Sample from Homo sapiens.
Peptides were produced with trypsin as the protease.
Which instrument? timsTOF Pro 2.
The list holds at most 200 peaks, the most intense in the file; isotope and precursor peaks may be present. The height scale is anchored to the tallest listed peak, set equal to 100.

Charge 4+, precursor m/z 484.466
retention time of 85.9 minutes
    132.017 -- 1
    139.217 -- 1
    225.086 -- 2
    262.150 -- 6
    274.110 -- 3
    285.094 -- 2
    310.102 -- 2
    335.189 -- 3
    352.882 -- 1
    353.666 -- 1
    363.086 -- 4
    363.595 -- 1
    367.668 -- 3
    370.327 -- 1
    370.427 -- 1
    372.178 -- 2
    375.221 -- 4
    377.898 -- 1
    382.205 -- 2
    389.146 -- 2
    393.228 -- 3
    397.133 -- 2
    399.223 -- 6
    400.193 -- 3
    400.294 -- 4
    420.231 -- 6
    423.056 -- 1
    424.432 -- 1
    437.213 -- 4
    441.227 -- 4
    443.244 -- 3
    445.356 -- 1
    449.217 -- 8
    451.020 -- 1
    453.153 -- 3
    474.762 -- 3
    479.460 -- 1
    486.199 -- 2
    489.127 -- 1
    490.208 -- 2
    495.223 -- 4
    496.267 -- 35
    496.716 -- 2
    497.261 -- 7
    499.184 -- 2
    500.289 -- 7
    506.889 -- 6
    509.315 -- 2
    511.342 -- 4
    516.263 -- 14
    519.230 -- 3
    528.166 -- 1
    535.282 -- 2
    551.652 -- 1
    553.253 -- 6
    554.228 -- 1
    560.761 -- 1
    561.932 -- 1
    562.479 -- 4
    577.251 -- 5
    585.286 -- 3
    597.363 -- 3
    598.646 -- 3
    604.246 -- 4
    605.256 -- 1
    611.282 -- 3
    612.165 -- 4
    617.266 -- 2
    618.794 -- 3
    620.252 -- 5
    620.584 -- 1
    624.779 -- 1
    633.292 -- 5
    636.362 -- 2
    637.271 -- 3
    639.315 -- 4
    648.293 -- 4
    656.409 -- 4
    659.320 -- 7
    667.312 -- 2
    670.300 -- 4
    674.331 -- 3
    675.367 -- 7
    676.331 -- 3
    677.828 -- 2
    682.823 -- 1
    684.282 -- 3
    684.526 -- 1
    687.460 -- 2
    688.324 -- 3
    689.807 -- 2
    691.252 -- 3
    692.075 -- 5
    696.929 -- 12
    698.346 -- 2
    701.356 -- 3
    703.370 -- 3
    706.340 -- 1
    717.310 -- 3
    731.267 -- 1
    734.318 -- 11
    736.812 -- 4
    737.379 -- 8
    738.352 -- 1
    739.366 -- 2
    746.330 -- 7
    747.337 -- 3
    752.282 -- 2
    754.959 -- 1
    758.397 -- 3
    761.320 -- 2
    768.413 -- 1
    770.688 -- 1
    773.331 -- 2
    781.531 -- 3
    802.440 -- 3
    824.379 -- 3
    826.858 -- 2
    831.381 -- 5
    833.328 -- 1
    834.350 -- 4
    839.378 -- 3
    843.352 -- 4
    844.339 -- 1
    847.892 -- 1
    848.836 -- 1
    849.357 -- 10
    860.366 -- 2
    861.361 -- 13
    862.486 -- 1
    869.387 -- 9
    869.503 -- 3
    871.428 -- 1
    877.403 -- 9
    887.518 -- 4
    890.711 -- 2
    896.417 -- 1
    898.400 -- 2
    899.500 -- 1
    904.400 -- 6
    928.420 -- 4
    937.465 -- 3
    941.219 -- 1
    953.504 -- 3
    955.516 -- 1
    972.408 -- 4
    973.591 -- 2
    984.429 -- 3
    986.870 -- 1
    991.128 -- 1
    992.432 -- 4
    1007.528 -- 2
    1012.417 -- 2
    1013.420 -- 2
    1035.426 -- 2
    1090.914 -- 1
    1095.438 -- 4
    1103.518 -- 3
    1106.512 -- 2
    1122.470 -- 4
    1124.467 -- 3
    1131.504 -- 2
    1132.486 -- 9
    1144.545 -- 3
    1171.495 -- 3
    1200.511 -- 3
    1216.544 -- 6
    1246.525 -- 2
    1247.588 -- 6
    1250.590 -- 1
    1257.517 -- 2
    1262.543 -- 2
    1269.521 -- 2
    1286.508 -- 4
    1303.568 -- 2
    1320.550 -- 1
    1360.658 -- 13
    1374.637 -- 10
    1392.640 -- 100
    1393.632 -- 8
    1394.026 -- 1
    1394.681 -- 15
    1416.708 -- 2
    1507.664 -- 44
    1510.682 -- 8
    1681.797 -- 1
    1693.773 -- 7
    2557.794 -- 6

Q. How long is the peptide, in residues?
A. Residue count: 15.

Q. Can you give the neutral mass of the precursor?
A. M = (m/z − 1.00728) × 4 = 1933.835 Da.

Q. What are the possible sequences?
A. GPSWDPFRDW[Dioxidation]YPHSR
Match confidence: 90%

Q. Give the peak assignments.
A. y2 262.15 | SWD internal 389.15 | PSWD internal 486.20 | y4 496.27 | y7++ 496.72 | FRDW[Dioxidation] internal 637.27 | y9++ 648.29 | y5 659.32 | y10-NH3++ 688.32 | PFRDW[Dioxidation] internal 734.32 | y6-NH3 860.37 | y6 877.40 | y7 992.43 | y8-NH3 1131.50 | y10-H2O 1374.64 | y10 1392.64 | y10 isotope 1393.63 | y11 1507.66 | y12 1693.77

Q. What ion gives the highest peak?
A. m/z 1392.640: y10, the last 10 residues (PFRDWYPHSR), charge 1+.

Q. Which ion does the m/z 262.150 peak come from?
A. The peak at m/z 262.150 is the ion y2, which here means the last 2 residues (SR), charge 1+.

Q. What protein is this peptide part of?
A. Heat shock protein beta-1 (HSPB1, P04792), residues 13 to 27.